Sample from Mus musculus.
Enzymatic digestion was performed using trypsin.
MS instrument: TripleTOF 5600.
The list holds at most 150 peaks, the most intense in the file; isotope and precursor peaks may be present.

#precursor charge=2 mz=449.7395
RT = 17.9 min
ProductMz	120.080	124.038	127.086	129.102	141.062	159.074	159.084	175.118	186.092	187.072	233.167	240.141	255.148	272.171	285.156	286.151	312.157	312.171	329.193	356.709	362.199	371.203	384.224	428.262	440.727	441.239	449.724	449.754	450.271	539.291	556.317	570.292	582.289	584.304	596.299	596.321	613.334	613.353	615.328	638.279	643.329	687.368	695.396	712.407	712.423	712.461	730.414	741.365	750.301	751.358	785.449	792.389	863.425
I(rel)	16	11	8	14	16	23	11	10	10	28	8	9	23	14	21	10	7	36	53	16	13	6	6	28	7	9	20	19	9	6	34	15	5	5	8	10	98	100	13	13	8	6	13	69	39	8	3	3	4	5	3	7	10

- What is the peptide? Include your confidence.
  - GEVGQVGPR - 0.99

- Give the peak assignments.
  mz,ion
175.118,y1 +R
272.171,y2 +P
329.193,y3 +G
428.262,y4 +V
556.317,y5 +Q
613.334,y6 +G
712.407,y7 +V
356.709,y7^2+
187.072,b2 +GE
570.292,b6
255.148,y2-17
312.171,y3-17
539.291,y5-17
596.321,y6-17
695.396,y7-17
159.074,a2
440.727,prec-18^2+
285.156,int. VGQ
384.224,int. VGQV

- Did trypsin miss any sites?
  None present.

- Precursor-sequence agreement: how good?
  We calculate m/z 449.7407, so the error is -2.6 ppm.

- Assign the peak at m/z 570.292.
  It is b6 at m/z 570.292: the first 6 residues (GEVGQV), charge 1+.

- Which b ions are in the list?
  b2 and b6.